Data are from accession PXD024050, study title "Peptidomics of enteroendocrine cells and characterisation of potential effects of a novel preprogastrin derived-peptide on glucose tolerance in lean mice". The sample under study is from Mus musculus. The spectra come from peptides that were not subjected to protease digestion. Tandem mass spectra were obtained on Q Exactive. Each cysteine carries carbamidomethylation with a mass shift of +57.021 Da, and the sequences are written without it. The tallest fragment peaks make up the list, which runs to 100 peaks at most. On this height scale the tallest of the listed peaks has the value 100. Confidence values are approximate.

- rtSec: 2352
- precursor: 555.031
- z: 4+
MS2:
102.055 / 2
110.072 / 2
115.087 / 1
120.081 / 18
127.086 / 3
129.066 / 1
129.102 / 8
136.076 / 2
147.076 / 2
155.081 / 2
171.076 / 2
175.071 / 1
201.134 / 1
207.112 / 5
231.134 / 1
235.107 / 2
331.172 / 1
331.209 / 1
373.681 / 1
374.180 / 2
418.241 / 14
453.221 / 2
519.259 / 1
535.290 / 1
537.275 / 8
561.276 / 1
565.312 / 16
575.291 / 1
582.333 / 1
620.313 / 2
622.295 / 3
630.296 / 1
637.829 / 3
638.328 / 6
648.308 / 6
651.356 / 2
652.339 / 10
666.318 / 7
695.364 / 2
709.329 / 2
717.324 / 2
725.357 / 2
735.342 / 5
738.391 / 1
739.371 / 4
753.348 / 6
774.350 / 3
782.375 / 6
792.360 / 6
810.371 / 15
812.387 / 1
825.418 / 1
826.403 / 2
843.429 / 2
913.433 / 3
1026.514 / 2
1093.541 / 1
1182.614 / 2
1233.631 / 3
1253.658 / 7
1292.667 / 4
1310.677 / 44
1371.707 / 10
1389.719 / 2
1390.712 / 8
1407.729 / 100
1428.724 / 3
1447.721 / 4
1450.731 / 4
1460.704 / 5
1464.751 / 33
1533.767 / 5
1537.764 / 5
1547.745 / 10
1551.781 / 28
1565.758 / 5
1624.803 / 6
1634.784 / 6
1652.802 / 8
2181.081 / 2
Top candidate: SSRSFTSGPGARISSSSFSRVG
Conf.: 99%
Elemental formula: C92H149N31O33 | Bond coverage: 16 of 21 | From protein: Keratin, type II cytoskeletal 8 (Krt8, P11679) | Position in protein: 21-42 | Neutral mass: 2216.095 Da | Order not fixed by the main ion series: S4-T6, R20-G22
Assignments: imm. F = 120.081 | int GP-CO = 127.086 | int GA = 129.066 | a2 = 147.076 | int GP = 155.081 | b2 = 175.071 | int SF-CO = 207.112 | int SF = 235.107 | b3 = 331.172 | y3 = 331.209 | y4 = 418.241 | y5 = 565.312 | int PGARIS = 582.333 | a6 = 638.328 | b6-H2O = 648.308 | y6 = 652.339 | b6 = 666.318 | y14-H2O^2 = 695.364 | a7 = 725.357 | b7-H2O = 735.342 | y7 = 739.371 | b7 = 753.348 | a8 = 782.375 | b8-H2O = 792.360 | b8 = 810.371 | y8 = 826.403 | y9 = 913.433 | y10 = 1026.514 | y11 = 1182.614 | y12 = 1253.658 | y13-H2O = 1292.667 | y13 = 1310.677 | y14-H2O = 1389.719 | y14-NH3 = 1390.712 | y14 = 1407.729 | y15-NH3 = 1447.721 | y15 = 1464.751 | y16-H2O = 1533.767 | a16 = 1537.764 | b16-H2O = 1547.745 | y16 = 1551.781 | b16 = 1565.758 | a17 = 1624.803 | b17-H2O = 1634.784 | b17 = 1652.802